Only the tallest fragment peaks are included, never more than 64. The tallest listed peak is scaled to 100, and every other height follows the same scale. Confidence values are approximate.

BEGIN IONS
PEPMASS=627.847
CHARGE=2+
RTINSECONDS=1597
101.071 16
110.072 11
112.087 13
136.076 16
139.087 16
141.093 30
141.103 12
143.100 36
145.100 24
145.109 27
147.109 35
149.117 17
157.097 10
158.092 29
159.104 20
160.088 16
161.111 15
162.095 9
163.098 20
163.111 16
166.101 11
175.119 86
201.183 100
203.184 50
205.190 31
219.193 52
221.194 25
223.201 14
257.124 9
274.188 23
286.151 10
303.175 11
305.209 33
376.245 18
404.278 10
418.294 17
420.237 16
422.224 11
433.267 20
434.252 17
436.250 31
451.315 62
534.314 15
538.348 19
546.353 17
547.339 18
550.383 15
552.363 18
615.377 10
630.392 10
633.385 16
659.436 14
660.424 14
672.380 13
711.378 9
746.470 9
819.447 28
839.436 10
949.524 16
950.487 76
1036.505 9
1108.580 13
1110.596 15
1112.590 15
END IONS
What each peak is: 175.119 [y1], 303.175 [y3], 672.380 [y6], 819.447 [y7], 436.250 [b1], 711.378 [b3], 839.436 [b4], 158.092 [y1-NH3], 286.151 [y3-NH3], 101.071 [Q immonium], 112.087 [R-NH3 immonium], 305.209 [cleaved tag]
Suggested sequence: [+304.2054]-MFQQLGAR [99%]
Theoretical neutral mass: 1253.6857 Da; Explained intensity: 20%; Cleavages seen: 6 of 7; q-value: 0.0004; Species: Microcystis aeruginosa

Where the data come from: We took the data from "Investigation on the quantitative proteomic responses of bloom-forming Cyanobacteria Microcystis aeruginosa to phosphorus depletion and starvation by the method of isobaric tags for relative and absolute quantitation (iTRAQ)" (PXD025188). The sample comes from Microcystis aeruginosa. Recorded for this sample: strain: FACHB-905; material: cells; medium: BG-11 with varied phosphorus; time: 7 days; mixed conditions: phosphorus 5.4 mg/L (2 replicates), 0.054 mg/L (3 replicates), 0 mg/L (3 replicates); fraction: SCX fraction 5. Enzymatic digestion was performed using trypsin. The mass spectrometer used was Q Exactive HF, with HCD as the fragmentation method.